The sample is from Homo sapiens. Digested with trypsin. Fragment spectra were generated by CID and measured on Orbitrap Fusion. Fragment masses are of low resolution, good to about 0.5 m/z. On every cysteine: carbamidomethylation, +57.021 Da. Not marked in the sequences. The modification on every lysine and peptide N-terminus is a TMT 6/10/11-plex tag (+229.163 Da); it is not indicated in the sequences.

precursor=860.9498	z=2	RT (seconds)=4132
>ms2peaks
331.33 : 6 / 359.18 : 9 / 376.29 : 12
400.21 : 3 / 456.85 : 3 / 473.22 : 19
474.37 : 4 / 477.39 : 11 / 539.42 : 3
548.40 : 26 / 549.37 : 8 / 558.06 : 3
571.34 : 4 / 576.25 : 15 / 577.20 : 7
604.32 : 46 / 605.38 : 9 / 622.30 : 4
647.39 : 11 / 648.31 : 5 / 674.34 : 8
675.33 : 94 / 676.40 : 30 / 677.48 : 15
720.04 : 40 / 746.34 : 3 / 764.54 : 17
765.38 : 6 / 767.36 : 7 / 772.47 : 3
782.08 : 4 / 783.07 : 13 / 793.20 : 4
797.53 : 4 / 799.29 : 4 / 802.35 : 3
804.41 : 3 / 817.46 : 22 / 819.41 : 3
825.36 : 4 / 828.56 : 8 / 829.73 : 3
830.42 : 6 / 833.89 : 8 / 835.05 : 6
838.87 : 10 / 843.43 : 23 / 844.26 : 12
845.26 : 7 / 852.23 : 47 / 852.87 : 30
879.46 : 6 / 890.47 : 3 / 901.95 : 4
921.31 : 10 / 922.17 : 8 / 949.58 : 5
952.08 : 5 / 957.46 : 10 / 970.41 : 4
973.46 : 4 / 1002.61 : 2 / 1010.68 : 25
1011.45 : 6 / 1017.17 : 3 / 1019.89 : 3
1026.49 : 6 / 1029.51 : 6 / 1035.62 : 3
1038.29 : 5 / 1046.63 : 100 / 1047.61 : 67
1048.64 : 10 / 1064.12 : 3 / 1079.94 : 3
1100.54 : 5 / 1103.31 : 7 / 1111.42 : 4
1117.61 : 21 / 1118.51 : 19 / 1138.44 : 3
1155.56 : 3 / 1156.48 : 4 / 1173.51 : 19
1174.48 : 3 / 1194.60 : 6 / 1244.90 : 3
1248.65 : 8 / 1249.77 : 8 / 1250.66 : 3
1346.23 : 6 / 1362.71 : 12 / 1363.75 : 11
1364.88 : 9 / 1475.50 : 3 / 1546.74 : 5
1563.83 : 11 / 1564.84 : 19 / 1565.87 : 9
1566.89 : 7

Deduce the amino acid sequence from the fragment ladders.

The precursor's neutral mass is 1719.885 Da, given m/z 860.9498 and charge 2+.

The y series is read from the C-terminus and starts from water plus a proton (19.018):
y1 376.29: +357.27 = K(+229.16)
y2 477.39: +101.10 = T
y3 548.40: +71.01 = A
y5 764.54: +216.14 = a gap that fits D + T, or E + S (order open)
y7 949.58: +185.04 = a gap that fits A + N, or G + Q (order open)
y8 1046.63: +97.05 = P
y9 1117.61: +70.98 = A
y10 1248.65: +131.04 = M
y11 1362.71: +114.06 = N
Step from the final y ion to the whole peptide (MH+): 358.18 = E with the terminal +229.16

For the b series, read from the N-terminus and start from a proton (1.007):
b1 359.18: +358.17 = E with the terminal +229.16
b2 473.22: +114.04 = N
b3 604.32: +131.10 = M
b4 675.33: +71.01 = A
b5 772.47: +97.14 = P
b6 843.43: +70.96 = A
b7 957.46: +114.03 = N
b9 1173.51: +216.05 = a gap that fits D + T, or E + S (order open)
Remainder from the last b ion to MH+ minus water: 529.37 = a stretch of undetermined residues

So far the sequence reads ENMAPAN<gap 216.05>ATK, with masses in place of the unread parts.

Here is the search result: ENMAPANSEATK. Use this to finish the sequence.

216.05: SE, 216.075 by calculation
Peptide mass: 1719.887 Da (calculated).

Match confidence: secure
Marked peaks:
a1: 331.33
b1: 359.18
y1: 376.29
b2: 473.22
b2 M+1: 474.37
y2: 477.39
y3: 548.40
y3 M+1: 549.37
a3: 576.25
b3: 604.32
b3 M+1: 605.38
a4: 647.39
b4: 675.33
b4 M+1: 676.40
y5: 764.54
y5 M+1: 765.38
b5: 772.47
b6-H2O: 825.36
b6: 843.43
b6 M+1: 844.26
p-H2O++: 852.23
y7: 949.58
b7: 957.46
b8-H2O: 1026.49
y8-NH3: 1029.51
y8: 1046.63
y8 M+1: 1047.61
y9-NH3: 1100.54
y9: 1117.61
y9 M+1: 1118.51
b9-H2O: 1155.56
b9-NH3: 1156.48
b9: 1173.51
b9 M+1: 1174.48
y10: 1248.65
y11: 1362.71
y11 M+1: 1363.75